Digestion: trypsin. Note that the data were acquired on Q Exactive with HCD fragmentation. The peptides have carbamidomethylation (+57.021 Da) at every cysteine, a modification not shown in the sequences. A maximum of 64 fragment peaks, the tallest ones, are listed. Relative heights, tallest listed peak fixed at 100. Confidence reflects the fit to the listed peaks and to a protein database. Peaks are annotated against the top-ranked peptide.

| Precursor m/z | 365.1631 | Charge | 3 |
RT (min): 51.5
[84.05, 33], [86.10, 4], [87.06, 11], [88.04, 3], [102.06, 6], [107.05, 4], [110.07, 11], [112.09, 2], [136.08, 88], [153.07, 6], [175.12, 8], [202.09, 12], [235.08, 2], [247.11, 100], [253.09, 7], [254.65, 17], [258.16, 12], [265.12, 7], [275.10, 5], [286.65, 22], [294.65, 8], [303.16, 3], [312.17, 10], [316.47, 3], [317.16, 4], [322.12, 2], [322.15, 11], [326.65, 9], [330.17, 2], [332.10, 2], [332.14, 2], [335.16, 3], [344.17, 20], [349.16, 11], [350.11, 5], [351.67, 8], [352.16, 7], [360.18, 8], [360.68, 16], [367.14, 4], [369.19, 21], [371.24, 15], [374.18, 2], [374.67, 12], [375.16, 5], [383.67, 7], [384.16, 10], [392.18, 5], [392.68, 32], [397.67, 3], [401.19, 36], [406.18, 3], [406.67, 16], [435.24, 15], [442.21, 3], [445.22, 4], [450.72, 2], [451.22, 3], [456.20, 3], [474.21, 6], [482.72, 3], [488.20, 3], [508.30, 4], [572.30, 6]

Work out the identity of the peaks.
175.12 is y1, 322.15 is y2, 435.24 is y3, 572.30 is y4, 286.65 is y4++, 344.17 is y5++, 401.19 is y6++, 482.72 is y7++, 258.16 is y2-CH4SO, 153.07 is y2-NH3++, 371.24 is y3-CH4SO, 508.30 is y4-CH4SO, 254.65 is y4-CH4SO++, 312.17 is y5-CH4SO++, 335.16 is y5-H2O++, 369.19 is y6-CH4SO++, 392.18 is y6-H2O++, 392.68 is y6-NH3++, 450.72 is y7-CH4SO++, 474.21 is y7-NH3++, 275.10 is b2-H2O, 102.06 is a1, 265.12 is a2, 253.09 is DH internal, 367.14 is NDH internal, 84.05 is imm E-H2O, 86.10 is imm L/I, 87.06 is imm N, 88.04 is imm D, 110.07 is imm H, 112.09 is imm R-NH3, 136.08 is imm Y, 451.22 is y7-CH4SO++ 13C

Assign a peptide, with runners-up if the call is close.
EYNDHIM[+15.9949]R
Probability: 0.99

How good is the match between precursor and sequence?
That is an error of +1.5 ppm, since the calculated m/z is 365.1626.

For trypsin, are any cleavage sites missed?
Count: 0.

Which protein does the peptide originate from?
Deadenylation-dependent mRNA-decapping factor PAT1 (PAT1, P25644), residues 685 to 692.

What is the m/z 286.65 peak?
The peak at m/z 286.65 is the ion y4++, which here means the last 4 residues (HIMR), charge 2+.